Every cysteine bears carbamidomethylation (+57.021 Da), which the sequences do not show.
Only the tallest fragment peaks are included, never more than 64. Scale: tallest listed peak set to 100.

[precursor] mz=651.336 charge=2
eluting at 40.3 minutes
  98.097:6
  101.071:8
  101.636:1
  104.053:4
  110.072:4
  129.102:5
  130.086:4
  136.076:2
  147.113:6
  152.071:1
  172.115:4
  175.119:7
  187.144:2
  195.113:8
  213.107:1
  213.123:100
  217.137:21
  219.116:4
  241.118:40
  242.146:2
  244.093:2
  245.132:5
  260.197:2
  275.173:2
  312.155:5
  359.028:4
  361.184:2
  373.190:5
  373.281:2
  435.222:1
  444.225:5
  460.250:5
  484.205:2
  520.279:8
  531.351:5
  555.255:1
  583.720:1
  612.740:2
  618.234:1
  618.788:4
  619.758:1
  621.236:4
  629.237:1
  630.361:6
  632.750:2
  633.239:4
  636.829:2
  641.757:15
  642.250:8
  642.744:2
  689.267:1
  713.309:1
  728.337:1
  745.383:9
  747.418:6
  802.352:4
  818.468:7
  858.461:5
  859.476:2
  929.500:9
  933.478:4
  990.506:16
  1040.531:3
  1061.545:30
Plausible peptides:
* (+26.02)-DVAGDASESALLK (0.85)
* something else (0.15)
Modified residues: an acetaldehyde adduct on the N-terminus; Calculated monoisotopic mass: 1300.6511 Da; Backbone bonds with an ion: 9 of 12; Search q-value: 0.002; Source protein: Sodium/potassium-transporting ATPase subunit alpha-3 (Atp1a3, Q6PIC6); Residues: 436-448; Protein's organism: Mus musculus; Neutral mass: 1300.657 Da
Marked peaks:
  98.097:6 (?)
  101.071:8 (?)
  101.636:1 (?)
  104.053:4 (?)
  110.072:4 (?)
  129.102:5 (y1-H2O+)
  130.086:4 (y1-NH3+)
  136.076:2 (?)
  147.113:6 (y1+)
  152.071:1 (?)
  172.115:4 (?)
  175.119:7 (?)
  187.144:2 (?)
  195.113:8 (?)
  213.107:1 (?)
  213.123:100 (a2+)
  217.137:21 (?)
  219.116:4 (?)
  241.118:40 (b2+)
  242.146:2 (?)
  244.093:2 (internal AGD)
  245.132:5 (?)
  260.197:2 (y2+)
  275.173:2 (?)
  312.155:5 (b3+)
  359.028:4 (?)
  361.184:2 (?)
  373.190:5 (?)
  373.281:2 (y3+)
  435.222:1 (?)
  444.225:5 (?)
  460.250:5 (?)
  484.205:2 (b5+)
  520.279:8 (?)
  531.351:5 (y5+)
  555.255:1 (?)
  583.720:1 (?)
  612.740:2 (?)
  618.234:1 (?)
  618.788:4 (?)
  619.758:1 (?)
  621.236:4 (?)
  629.237:1 (?)
  630.361:6 (?)
  632.750:2 (?)
  633.239:4 (?)
  636.829:2 (?)
  641.757:15 (?)
  642.250:8 (?)
  642.744:2 (?)
  689.267:1 (?)
  713.309:1 (?)
  728.337:1 (?)
  745.383:9 (?)
  747.418:6 (y7+)
  802.352:4 (?)
  818.468:7 (y8+)
  858.461:5 (?)
  859.476:2 (?)
  929.500:9 (?)
  933.478:4 (y9+)
  990.506:16 (y10+)
  1040.531:3 (?)
  1061.545:30 (y11+)

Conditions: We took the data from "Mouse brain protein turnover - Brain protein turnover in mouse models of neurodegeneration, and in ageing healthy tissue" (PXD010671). The biological source of the sample is Mus musculus. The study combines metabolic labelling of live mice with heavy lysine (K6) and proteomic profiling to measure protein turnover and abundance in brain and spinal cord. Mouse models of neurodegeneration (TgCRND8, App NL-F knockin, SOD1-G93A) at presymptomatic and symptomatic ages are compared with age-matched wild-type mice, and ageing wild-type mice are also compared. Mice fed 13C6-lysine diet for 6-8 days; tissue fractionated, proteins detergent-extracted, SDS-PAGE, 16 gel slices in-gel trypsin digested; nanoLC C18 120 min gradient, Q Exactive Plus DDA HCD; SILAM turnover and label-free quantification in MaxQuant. Experimental condition: medium: heavy lysine (13C6-lysine) diet. Digestion: trypsin. Fragmentation = HCD.